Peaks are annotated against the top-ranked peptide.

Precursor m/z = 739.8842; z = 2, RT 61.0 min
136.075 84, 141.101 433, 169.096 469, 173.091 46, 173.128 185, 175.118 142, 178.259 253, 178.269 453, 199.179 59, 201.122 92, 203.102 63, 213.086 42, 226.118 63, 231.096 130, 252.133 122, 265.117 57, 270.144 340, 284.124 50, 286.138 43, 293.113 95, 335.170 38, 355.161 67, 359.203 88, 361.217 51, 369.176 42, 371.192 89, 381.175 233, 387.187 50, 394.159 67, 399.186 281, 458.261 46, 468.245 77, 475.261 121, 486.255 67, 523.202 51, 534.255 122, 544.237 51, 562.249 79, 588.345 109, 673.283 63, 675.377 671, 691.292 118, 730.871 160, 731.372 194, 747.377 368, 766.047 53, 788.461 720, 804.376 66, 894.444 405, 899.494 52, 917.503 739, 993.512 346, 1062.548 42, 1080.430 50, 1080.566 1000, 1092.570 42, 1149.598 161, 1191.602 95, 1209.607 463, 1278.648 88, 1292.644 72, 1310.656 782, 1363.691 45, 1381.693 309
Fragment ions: immonium Y = 136.075, a2 = 141.101, b2 = 169.096, AT internal = 173.091, IS-CO internal = 173.128, y1 = 175.118, IS internal = 201.122, TE-CO internal = 203.102, TE-H2O internal = 213.086, TE internal = 231.096, b3-H2O = 252.133, EY-CO internal = 265.117, b3 = 270.144, EY internal = 293.113, y3 = 361.217, a4 = 371.192, b4-H2O = 381.175, TEY internal = 394.159, b4 = 399.186, y4 = 475.261, TEYE internal = 523.202, a5 = 534.255, b5-H2O = 544.237, b5 = 562.249, y5 = 588.345, b6-H2O = 673.283, y6 = 675.377, b6 = 691.292, parent-H2O 2+ = 730.871, parent-H2O 2+ M+1 = 731.372, y7 = 788.461, b7 = 804.376, y8-H2O = 899.494, y8 = 917.503, y9-H2O = 1062.548, y9 = 1080.566, y10-H2O = 1191.602, y10 = 1209.607, y11-H2O = 1292.644, y11 = 1310.656, y12-H2O = 1363.691, y12 = 1381.693
Possible identities:
* PATEYEISLNSVR 90%
Molecular formula: C64H103N17O23
Calculated mass: 1477.7413 Da
Intensity explained: 76%
Measured neutral mass: 1477.754 Da
Cleavage: one end was not made by the enzyme
Residues the ladder does not order: S11-V12

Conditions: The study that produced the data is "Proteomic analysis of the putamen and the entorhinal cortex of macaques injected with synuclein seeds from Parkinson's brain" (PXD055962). The enzyme used for digestion was trypsin. Fragmentation was carried out by HCD, with Orbitrap Fusion Lumos as the instrument.